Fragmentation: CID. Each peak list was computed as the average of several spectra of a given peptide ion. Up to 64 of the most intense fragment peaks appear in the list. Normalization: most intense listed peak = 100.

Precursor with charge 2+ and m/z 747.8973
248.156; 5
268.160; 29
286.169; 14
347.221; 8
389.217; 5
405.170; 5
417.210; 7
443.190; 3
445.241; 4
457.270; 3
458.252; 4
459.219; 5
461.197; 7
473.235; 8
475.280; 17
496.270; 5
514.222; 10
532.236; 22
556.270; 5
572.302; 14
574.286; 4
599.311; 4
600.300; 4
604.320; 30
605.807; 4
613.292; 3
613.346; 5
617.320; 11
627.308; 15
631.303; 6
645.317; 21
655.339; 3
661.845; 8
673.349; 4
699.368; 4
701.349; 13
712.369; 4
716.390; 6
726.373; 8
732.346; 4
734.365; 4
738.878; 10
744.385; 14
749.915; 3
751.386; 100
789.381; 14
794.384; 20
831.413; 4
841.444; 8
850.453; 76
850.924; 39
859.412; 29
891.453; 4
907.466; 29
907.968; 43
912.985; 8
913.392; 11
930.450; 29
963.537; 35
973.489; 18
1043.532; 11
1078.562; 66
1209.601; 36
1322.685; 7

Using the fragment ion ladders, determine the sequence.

The neutral mass is 1493.780 Da for the 2+ precursor at m/z 747.8973.

y series | from C-terminus | start H2O + H+ (19.018):
y2 248.156: +229.138 = tentatively K + T, order unknown
y3 347.221: +99.065 = V
y4 475.280: +128.059 = Q
y5 604.320: +129.040 = E
y6 751.386: +147.066 = F
y7 850.453: +99.067 = V
y8 963.537: +113.084 = L/I
y9 1078.562: +115.025 = D
y10 1209.601: +131.039 = M
y11 1322.685: +113.084 = L/I
From the final y ion to the full peptide (MH+): 172.10 = tentatively A + T, order unknown

b fragments, read from the N-terminus, starting with one proton (1.007):
b? 286.169: +285.162 = tentatively E + R, or V + W, order unknown
b? 417.210: +131.041 = M
b? 532.236: +115.026 = D
b? 645.317: +113.081 = L/I
b? 744.385: +99.068 = V
b? 891.453: +147.068 = F

These steps get as far as <172.10>LMDLVFEQV<229.138>, leaving the gaps open. Read L as L or I.

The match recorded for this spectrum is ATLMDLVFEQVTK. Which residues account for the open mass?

172.10 Da is AT, whose residues add up to 172.085.
229.138 Da is TK, whose residues add up to 229.143.
Calculated mass 1493.780 Da; observed 1493.780 Da.

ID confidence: confident, 99%
What each peak is:
mz,ion
751.39,y6
850.45,y7
1078.56,y9
1209.60,y10
963.54,y8
604.32,y5
268.16,b3-18
532.24,b5
645.32,b6
475.28,y4
627.31,b6-18
744.39,b7
286.17,b3
617.32,a6
514.22,b5-18
738.88,parent-18^2
661.85,y11^2
726.37,b7-18
473.24,int. LMDL
347.22,y3
417.21,b4
1322.69,y11
461.20,int. TLMD
716.39,a7
459.22,int. MDLV
248.16,y2
405.17,int. FEQ
389.22,a4
712.37,y12^2
734.37,y6-17
891.45,b8
458.25,y4-17
457.27,y4-18